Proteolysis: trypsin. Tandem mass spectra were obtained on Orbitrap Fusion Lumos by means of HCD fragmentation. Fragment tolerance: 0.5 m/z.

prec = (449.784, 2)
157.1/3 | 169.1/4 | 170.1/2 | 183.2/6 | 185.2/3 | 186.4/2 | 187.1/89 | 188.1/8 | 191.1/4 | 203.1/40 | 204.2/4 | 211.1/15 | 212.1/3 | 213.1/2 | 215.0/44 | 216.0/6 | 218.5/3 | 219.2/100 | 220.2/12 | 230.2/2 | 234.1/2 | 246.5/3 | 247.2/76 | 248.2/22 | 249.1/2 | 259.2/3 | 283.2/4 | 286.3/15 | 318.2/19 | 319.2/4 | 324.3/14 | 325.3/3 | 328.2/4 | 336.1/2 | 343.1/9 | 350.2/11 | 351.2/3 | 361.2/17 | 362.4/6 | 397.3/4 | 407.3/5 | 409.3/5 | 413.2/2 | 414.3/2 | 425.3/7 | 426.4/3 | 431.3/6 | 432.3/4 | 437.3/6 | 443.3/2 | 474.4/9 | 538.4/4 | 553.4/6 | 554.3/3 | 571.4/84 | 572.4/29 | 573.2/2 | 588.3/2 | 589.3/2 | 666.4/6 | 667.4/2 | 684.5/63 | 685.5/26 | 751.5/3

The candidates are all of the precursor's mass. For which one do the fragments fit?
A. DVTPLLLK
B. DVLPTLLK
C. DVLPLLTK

Candidate C, DVLPLLTK. Totals of matched b and y ions: 4 for A, 8 for B and 11 for C.

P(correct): 99%
Peak assignments:
- 187.1: a2
- 571.4: y5
- 684.5: y6
- 215.0: b2
- 572.4: y5 M+1
- 685.5: y6 M+1
- 248.2: y2
- 361.2: y3
- 286.3: y5 2+
- 343.1: y6 2+
- 474.4: y4
- 425.3: b4
- 666.4: y6-H2O
- 553.4: y5-H2O
- 362.4: y3 M+1
- 407.3: b4-H2O
- 538.4: b5
- 328.2: b3
- 426.4: b4 M+1
- 230.2: y2-H2O